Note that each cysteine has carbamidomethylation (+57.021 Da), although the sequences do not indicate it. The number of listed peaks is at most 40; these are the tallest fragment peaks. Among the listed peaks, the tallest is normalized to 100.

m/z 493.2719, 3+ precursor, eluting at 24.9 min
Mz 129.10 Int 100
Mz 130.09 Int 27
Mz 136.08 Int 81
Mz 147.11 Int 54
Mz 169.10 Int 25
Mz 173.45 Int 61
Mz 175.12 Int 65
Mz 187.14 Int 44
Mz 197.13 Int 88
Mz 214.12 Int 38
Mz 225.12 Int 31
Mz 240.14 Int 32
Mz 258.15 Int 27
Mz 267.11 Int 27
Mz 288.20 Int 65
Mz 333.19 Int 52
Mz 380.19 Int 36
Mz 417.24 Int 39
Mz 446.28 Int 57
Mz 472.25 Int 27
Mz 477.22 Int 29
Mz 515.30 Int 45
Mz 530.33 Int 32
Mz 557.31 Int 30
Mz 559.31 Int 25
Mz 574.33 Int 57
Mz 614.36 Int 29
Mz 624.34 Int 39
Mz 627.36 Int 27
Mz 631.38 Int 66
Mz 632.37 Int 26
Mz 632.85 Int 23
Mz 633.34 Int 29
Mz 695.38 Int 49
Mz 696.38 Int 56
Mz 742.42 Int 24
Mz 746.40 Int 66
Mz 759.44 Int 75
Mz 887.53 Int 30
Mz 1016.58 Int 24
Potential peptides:
#1 VNFTEKQTLEIR (secure)
Formula: C65H108N18O21
Precursor error: +0.2 ppm
Matched intensity: 37%
Bond coverage: 10 of 11
Protein's organism: Fusobacterium nucleatum
Observed mass: 1476.794 Da
Peak identities:
* 175.12 = y1
* 214.12 = b2
* 288.20 = y2
* 333.19 = a3
* 417.24 = y3
* 530.33 = y4
* 559.31 = y9(2+)
* 614.36 = y5-17
* 624.34 = y10-17(2+)
* 631.38 = y5
* 632.85 = y10(2+)
* 633.34 = y10(2+) isotope
* 742.42 = y6-17
* 759.44 = y6
* 887.53 = y7
* 1016.58 = y8

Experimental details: The sample originates from Fusobacterium nucleatum subsp. nucleatum ATCC 23726. Proteins alkylated, acetone precipitated and trypsin digested; peptides desalted and analysed by nano LC-MS/MS on an Orbitrap Fusion with PicoView ion source. Protease for the digest: trypsin. The instrument in this experiment was Orbitrap Fusion; ions were fragmented by HCD.